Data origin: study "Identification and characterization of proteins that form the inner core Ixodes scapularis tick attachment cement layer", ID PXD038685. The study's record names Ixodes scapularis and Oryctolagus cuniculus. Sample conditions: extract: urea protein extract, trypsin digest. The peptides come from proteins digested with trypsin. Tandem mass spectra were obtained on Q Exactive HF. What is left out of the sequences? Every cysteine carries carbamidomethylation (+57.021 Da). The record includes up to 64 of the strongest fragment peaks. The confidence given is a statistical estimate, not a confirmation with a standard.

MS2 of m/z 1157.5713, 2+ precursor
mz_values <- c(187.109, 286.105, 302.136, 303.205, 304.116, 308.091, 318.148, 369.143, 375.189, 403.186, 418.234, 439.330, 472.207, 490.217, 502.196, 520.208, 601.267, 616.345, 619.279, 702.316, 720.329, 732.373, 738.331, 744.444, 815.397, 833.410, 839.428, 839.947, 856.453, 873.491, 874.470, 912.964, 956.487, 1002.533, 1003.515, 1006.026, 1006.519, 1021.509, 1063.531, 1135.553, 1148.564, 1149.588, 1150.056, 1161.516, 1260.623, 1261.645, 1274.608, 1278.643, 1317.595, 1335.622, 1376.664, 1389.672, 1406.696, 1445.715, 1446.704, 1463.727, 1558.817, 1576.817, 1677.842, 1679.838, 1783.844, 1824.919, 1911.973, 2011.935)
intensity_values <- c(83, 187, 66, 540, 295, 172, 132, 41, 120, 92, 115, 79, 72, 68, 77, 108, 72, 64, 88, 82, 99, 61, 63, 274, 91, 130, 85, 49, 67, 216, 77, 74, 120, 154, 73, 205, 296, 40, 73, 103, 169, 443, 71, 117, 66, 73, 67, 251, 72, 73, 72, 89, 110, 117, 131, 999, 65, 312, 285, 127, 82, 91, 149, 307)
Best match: TSDVSFTLGQEFEEGRIDGVK (very strong, 99%)
Mass error: +6.7 ppm
Bonds covered: 16 of 20
Protein: Fatty acid-binding protein (8043635, B7QMW0)
Taxon: Ixodes scapularis
Marked peaks: 187.109 is internal VS | 286.105 is b3-H2O | 302.136 is internal SDV | 303.205 is y3 | 304.116 is b3 | 375.189 is a4 | 403.186 is b4 | 418.234 is y4 | 472.207 is b5-H2O | 490.217 is b5 | 619.279 is b6-H2O | 720.329 is b7-H2O | 732.373 is y13++ | 738.331 is b7 | 744.444 is y7 | 833.410 is b8-H2O | 839.428 is y15++ | 856.453 is y8-NH3 | 873.491 is y8 | 912.964 is y16++ | 956.487 is y17++ | 1002.533 is y9 | 1006.026 is y18++ | 1063.531 is y19++ | 1148.564 is p-H2O++ | 1149.588 is y10 | 1260.623 is y11-H2O | 1278.643 is y11 | 1389.672 is y12-NH3 | 1406.696 is y12 | 1445.715 is y13-H2O | 1446.704 is y13-NH3 | 1463.727 is y13 | 1558.817 is y14-H2O | 1576.817 is y14 | 1677.842 is y15 | 1783.844 is b16 | 1824.919 is y16 | 1911.973 is y17 | 2011.935 is b18